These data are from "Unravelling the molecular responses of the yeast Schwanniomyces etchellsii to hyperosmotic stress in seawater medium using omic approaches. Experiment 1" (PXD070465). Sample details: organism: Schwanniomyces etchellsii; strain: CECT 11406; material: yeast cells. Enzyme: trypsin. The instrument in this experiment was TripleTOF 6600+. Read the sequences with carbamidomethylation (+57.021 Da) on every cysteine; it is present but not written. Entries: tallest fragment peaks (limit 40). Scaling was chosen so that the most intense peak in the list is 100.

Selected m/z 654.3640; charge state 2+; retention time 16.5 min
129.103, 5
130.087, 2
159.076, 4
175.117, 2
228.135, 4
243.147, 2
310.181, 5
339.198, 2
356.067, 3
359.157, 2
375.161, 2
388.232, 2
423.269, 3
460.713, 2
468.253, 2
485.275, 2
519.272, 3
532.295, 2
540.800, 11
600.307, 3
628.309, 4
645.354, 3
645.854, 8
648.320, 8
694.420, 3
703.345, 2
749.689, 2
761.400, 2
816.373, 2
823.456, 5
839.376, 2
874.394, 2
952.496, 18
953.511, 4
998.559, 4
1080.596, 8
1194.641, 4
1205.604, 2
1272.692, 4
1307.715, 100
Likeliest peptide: LNKEELSALYK (confidence 99%)
PTMs: none; Elemental formula: C59H98N14O19; Calculated mass: 1306.7133 Da; Intensity explained: 35%; Backbone bonds with an ion: 6 of 10; Measured neutral mass: 1306.713 Da; Stretches of unproven order: L6-L9, Y10-K11
What each peak is: {"y(1)-H2O": 129.103, "y(1)-NH3": 130.087, "b(2)": 228.135, "y(2)": 310.181, "b(3)-NH3": 339.198, "b(4)-NH3": 468.253, "b(4)": 485.275, "y(9)-NH3^2+": 532.295, "y(9)^2+": 540.800, "precursor-H2O^2+": 645.354, "precursor-NH3^2+": 645.854, "y(6)": 694.420, "y(7)": 823.456, "y(8)": 952.496, "b(9)": 998.559, "y(9)": 1080.596, "y(10)": 1194.641}